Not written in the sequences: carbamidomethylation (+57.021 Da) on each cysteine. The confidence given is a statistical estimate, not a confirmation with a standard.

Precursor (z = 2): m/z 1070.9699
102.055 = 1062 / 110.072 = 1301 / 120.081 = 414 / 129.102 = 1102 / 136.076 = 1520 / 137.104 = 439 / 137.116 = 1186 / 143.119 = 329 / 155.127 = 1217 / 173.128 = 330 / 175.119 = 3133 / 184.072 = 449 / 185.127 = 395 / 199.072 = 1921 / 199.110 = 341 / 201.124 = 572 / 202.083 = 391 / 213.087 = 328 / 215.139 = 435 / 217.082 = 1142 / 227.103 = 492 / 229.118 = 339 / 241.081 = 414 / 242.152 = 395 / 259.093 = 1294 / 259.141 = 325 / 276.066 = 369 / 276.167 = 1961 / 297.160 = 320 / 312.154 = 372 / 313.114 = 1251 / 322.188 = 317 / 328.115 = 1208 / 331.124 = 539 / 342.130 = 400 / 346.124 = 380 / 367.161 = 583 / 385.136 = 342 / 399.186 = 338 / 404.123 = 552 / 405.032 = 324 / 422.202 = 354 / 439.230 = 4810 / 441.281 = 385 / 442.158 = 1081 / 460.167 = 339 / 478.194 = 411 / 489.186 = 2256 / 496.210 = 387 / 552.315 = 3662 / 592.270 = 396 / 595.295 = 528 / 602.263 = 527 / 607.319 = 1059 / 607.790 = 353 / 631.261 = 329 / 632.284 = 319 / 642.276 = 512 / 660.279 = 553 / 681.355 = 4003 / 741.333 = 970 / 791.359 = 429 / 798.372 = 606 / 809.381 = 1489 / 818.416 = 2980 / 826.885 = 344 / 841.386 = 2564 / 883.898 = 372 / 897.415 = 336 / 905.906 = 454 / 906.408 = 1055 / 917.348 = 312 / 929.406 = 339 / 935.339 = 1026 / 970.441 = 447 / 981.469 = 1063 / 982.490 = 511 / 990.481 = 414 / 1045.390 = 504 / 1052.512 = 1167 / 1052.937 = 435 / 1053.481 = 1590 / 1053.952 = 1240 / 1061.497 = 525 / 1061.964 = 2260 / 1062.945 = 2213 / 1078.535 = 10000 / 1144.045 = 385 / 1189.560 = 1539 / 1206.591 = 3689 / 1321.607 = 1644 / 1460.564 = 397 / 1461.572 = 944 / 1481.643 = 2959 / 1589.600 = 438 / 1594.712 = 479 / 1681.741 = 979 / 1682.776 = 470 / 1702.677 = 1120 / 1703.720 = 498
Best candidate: GGSEESLCDQPYHEIYTR
Certainty: 0.99
Mods: only the fixed ones; Chemical formula: C90H133N25O34S; Calculated mass: 2139.9167 Da; Precursor mass error: +4.0 ppm; Species: Homo sapiens
What each peak is: {"y8": 1078.535, "y3": 439.230, "y5": 681.355, "y9": 1206.591, "y4": 552.315, "y1": 175.119, "y6": 818.416, "y11": 1481.643, "y13²⁺": 841.386, "precursor-H2O²⁺": 1061.964, "y2": 276.167, "internal SE-H2O": 199.072, "y10": 1321.607, "y9-NH3": 1189.560, "imm Y": 136.076, "imm H": 110.072, "internal EE": 259.093, "b4-H2O": 313.114, "internal SEE-H2O": 328.115, "internal SE": 217.082, "b15": 1702.677, "b5-H2O": 442.158, "y7": 981.469, "imm E": 102.055, "b9": 935.339, "y13": 1681.741, "y11²⁺": 741.333, "internal SL": 201.124, "b7": 660.279, "internal CDQ": 404.123, "b4": 331.124, "y9-NH3²⁺": 595.295, "y8-NH3": 1061.497, "b7-H2O": 642.276, "b10-H2O": 1045.390, "y12": 1594.712, "y14²⁺": 905.906, "b3-H2O": 184.072, "y15²⁺": 970.441, "b14": 1589.600, "internal EE-H2O": 241.081, "b13": 1460.564, "b3": 202.083, "internal SEE": 346.124, "internal CD": 276.066, "y3-NH3": 422.202, "b5": 460.167, "internal SL-CO": 173.128, "y2-NH3": 259.141, "a7": 632.284}

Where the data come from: Sample: Homo sapiens. Conditions of this sample: material: formalin-fixed paraffin-embedded tumor tissue; clinical group: diffuse large B-cell lymphoma; mixed: patient tumor and super-SILAC cell line standard; extract: tryptic peptides, strong anion exchange fractionation. Proteins were cut into peptides with trypsin. The peptide ions were fragmented by HCD.